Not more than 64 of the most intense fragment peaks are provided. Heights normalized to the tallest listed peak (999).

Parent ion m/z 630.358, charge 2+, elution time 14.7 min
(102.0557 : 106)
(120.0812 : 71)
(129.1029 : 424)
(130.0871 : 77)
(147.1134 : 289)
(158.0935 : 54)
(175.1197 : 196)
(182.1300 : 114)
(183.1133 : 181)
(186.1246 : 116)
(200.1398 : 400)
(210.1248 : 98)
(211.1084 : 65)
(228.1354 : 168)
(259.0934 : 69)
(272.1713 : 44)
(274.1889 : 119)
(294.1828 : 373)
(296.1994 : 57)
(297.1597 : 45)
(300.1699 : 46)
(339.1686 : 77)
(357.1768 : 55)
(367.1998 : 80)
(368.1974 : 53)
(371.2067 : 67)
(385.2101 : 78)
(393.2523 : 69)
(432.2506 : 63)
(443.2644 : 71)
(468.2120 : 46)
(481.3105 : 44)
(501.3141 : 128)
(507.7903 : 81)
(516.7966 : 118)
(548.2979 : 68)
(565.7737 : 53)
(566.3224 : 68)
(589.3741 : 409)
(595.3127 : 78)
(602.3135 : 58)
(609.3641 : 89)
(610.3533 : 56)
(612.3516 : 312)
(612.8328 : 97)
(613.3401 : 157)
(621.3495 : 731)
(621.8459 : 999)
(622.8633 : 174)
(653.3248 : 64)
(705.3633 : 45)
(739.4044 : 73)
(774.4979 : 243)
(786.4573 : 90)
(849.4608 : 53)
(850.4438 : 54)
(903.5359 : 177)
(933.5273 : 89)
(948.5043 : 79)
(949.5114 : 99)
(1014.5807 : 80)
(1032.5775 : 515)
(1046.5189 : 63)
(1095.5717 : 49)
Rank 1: QVEEGKPVVFK
ID confidence: firm
PTMs: none
Calculated mass: 1258.6921 Da
Intensity explained: 68%
Precursor neutral mass: 1258.701 Da
Specificity: one end was not made by the enzyme
Stretches of unproven order: G5-K6, P7-V8
Explained peaks:
(102.0557 : 106) [Imm-E]
(120.0812 : 71) [Imm-F]
(129.1029 : 424) [y1-H2O]
(130.0871 : 77) [y1-NH3]
(147.1134 : 289) [y1]
(158.0935 : 54) [unassigned]
(175.1197 : 196) [unassigned]
(182.1300 : 114) [unassigned]
(183.1133 : 181) [unassigned]
(186.1246 : 116) [internal-GK]
(200.1398 : 400) [a2]
(210.1248 : 98) [b2-H2O]
(211.1084 : 65) [b2-NH3]
(228.1354 : 168) [b2]
(259.0934 : 69) [internal-EE]
(272.1713 : 44) [unassigned]
(274.1889 : 119) [unassigned]
(294.1828 : 373) [y2]
(296.1994 : 57) [internal-PVV]
(297.1597 : 45) [unassigned]
(300.1699 : 46) [unassigned]
(339.1686 : 77) [b3-H2O]
(357.1768 : 55) [b3]
(367.1998 : 80) [unassigned]
(368.1974 : 53) [unassigned]
(371.2067 : 67) [unassigned]
(385.2101 : 78) [unassigned]
(393.2523 : 69) [y3]
(432.2506 : 63) [unassigned]
(443.2644 : 71) [y8-H2O²⁺]
(468.2120 : 46) [b4-H2O]
(481.3105 : 44) [unassigned]
(501.3141 : 128) [unassigned]
(507.7903 : 81) [y9-H2O²⁺]
(516.7966 : 118) [y9²⁺]
(548.2979 : 68) [b10-H2O²⁺]
(565.7737 : 53) [unassigned]
(566.3224 : 68) [y10²⁺]
(589.3741 : 409) [y5]
(595.3127 : 78) [unassigned]
(602.3135 : 58) [unassigned]
(609.3641 : 89) [unassigned]
(610.3533 : 56) [unassigned]
(612.3516 : 312) [unassigned]
(612.8328 : 97) [unassigned]
(613.3401 : 157) [unassigned]
(621.3495 : 731) [precursor-H2O²⁺]
(621.8459 : 999) [precursor-NH3²⁺]
(622.8633 : 174) [unassigned]
(653.3248 : 64) [b6-H2O]
(705.3633 : 45) [unassigned]
(739.4044 : 73) [unassigned]
(774.4979 : 243) [y7]
(786.4573 : 90) [unassigned]
(849.4608 : 53) [unassigned]
(850.4438 : 54) [b8-NH3]
(903.5359 : 177) [y8]
(933.5273 : 89) [unassigned]
(948.5043 : 79) [unassigned]
(949.5114 : 99) [b9-NH3]
(1014.5807 : 80) [unassigned]
(1032.5775 : 515) [y9]
(1046.5189 : 63) [unassigned]
(1095.5717 : 49) [unassigned]

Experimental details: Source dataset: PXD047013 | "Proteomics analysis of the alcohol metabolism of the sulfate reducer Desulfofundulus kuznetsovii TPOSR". This sample is of Desulfofundulus sp. TPOSR origin. Sample conditions: strain: TPOSR (DSM 110707); genome: GCF_011393055.1; material: cells; treatment: lactate (20 mM) as electron donor; time: mid-exponential phase. The enzyme used for digestion was trypsin. The peptide ions were fragmented by HCD; the mass spectrometer was Orbitrap Exploris 480.